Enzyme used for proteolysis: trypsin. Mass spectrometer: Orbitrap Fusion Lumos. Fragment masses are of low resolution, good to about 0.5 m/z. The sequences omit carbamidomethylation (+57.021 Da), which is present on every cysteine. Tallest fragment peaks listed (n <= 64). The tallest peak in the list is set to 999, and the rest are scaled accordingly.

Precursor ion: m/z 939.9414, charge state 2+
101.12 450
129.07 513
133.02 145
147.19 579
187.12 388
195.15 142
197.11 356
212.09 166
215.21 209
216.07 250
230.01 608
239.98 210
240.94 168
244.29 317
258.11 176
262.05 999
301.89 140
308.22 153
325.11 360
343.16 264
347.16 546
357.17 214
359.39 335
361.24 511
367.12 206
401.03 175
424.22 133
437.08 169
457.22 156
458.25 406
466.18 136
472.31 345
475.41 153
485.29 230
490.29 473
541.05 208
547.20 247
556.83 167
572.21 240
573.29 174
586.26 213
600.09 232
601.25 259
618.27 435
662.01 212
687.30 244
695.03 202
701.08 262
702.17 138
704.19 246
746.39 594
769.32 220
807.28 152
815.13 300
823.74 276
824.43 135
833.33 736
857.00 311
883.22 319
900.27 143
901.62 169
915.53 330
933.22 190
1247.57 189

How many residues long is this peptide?
Residues: 16.

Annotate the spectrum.
147.19 y1
262.05 y2
361.24 y3
490.29 y4
618.27 y5
746.39 y6
833.33 y7
1247.57 y11
215.21 b2
343.16 b3
472.31 b4
933.22 b8
129.07 y1-H2O
601.25 y5-NH3
197.11 b2-H2O
325.11 b3-H2O
187.12 a2

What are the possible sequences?
LTQECGEDLSKQEVDK, confident

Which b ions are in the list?
b2, b3, b4 and b8.

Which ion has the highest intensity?
What appears at m/z 262.05 is y2, namely the last 2 residues (DK), charge 1+.

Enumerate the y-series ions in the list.
y1, y2, y3, y4, y5, y6, y7 and y11.

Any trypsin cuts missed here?
Count: 1. Location: after K11.